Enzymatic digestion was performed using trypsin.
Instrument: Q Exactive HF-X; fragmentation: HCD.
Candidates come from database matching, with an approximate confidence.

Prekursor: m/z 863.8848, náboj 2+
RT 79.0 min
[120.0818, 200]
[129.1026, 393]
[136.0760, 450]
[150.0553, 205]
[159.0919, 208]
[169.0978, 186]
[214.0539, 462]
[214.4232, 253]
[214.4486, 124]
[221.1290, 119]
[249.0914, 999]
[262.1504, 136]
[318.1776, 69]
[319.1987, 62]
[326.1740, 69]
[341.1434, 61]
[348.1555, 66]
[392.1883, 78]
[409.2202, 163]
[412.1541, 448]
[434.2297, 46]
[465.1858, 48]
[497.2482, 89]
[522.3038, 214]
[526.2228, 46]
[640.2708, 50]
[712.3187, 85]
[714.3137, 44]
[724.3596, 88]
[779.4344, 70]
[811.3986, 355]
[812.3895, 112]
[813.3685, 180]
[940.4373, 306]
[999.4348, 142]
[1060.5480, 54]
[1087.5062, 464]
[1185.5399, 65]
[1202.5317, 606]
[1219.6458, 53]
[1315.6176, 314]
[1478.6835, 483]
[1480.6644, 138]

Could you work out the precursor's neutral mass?
Neutral mass: 1725.755 Da; formula: (m/z − 1.00728) × 2.

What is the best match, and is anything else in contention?
TM[Oxidation]YLDFESSDIFSR (confidence 0.99)

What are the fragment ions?
249.0914 b2, 1202.5317 y10, 1478.6835 y12, 1087.5062 y9, 136.0760 immonium Y, 412.1541 b3, 811.3986 y7, 1315.6176 y11, 940.4373 y8, 522.3038 y4, 120.0818 immonium F, 813.3685 y13++, 409.2202 y3, 262.1504 y2, 724.3596 y6, 392.1883 y3-NH3, 348.1555 b3-CH4SO, 640.2708 b5

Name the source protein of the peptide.
High molecular weight rhoptry protein 3 (RhopH3, Q8I395), residues 660 to 673.

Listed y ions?
y2, y3, y4, y6, y7, y8, y9, y10, y11, y12 and y13.

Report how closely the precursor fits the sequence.
Using the theoretical m/z of 863.8851, one obtains an error of -0.3 ppm.

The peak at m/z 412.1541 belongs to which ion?
m/z 412.1541 corresponds to b3, i.e. the first 3 residues (TMY), charge 1+.